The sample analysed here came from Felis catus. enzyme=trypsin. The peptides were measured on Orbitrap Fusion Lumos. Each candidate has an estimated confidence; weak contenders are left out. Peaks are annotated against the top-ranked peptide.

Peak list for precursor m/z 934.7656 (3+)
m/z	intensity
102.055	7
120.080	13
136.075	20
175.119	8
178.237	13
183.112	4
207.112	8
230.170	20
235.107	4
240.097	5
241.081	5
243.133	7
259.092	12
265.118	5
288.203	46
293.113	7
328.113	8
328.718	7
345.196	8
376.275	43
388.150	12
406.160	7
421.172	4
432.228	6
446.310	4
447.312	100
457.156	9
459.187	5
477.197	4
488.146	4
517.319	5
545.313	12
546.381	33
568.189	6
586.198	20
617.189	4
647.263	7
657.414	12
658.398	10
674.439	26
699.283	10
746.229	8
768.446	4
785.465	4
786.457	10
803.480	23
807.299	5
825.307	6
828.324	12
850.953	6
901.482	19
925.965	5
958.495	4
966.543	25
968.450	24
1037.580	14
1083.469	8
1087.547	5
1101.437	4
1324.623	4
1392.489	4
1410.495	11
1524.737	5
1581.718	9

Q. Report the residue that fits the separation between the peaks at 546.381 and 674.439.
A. Measured gap 128.058 versus residue mass 128.059: a match to glutamine (Q).

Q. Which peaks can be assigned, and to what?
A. a1 = 102.055 | immonium F = 120.080 | immonium Y = 136.075 | internal-AY-CO = 207.112 | cleaved tag = 230.170 | internal-AY = 235.107 | b2-H2O = 241.081 | internal-EI = 243.133 | b2 = 259.092 | internal-YE-CO = 265.118 | internal-YE = 293.113 | internal-PDD = 328.113 | y1 = 376.275 | b3-H2O = 388.150 | b3 = 406.160 | internal-YEQ = 421.172 | y2 = 447.312 | internal-PDDE = 457.156 | b4-H2O = 459.187 | b4 = 477.197 | internal-C[Carbamidomethyl]PDD = 488.146 | y3 = 546.381 | internal-PDDEE = 586.198 | b6-H2O = 647.263 | y4-NH3 = 657.414 | y4 = 674.439 | internal-PDDEEI = 699.283 | y5-H2O = 785.465 | y5-NH3 = 786.457 | y5 = 803.480 | b7-H2O = 807.299 | b7 = 825.307 | y6 = 966.543 | y7 = 1037.580 | b12-H2O = 1392.489 | b12 = 1410.495

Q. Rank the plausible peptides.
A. EEFASTC[Carbamidomethyl]PDDEEIELAYEQVAK[TMT6plex] - high

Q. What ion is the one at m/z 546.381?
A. The peak at m/z 546.381 is the ion y3, which here means the last 3 residues (VAK), charge 1+.